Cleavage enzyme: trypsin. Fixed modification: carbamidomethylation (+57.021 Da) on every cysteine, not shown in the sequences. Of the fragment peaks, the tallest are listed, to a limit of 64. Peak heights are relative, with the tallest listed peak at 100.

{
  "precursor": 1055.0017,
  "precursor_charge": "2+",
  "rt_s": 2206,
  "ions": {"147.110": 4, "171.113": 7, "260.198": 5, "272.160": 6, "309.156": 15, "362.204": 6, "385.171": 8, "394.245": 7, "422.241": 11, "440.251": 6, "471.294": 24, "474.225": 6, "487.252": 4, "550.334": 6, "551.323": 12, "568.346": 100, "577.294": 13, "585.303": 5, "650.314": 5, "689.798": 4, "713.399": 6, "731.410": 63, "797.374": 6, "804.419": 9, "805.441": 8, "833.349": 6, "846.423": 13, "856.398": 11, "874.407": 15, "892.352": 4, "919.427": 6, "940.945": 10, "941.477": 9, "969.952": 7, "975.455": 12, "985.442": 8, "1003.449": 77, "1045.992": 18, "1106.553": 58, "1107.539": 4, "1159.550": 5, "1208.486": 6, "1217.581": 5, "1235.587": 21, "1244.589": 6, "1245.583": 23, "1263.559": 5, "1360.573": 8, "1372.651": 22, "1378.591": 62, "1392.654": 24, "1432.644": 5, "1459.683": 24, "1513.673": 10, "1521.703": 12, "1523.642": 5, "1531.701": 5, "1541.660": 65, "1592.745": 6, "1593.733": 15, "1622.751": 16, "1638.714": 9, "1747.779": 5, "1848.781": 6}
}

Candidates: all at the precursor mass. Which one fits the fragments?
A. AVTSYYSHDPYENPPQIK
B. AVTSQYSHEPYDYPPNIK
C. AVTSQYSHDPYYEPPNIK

Best fit: B

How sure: 0.99
Ions assigned:
y5	568.35
b9	1003.45
b13	1541.66
y6	731.41
b12	1378.59
y9	1106.55
y4	471.29
y12	1459.68
y11	1372.65
y10	1235.59
p-H2O++	1045.99
y13	1622.75
int(PPN)	309.16
b8	874.41
a9	975.46
y5-NH3	551.32
b8-H2O	856.40
int(PPNI)	422.24
b14	1638.71
b9-H2O	985.44
b12-H2O	1360.57
b2	171.11
y16++	969.95
y15++	919.43
b3	272.16
b11	1263.56
b13-H2O	1523.64
b6	650.31
y10-H2O	1217.58
y2	260.20
b12++	689.80
y1	147.11
b5	487.25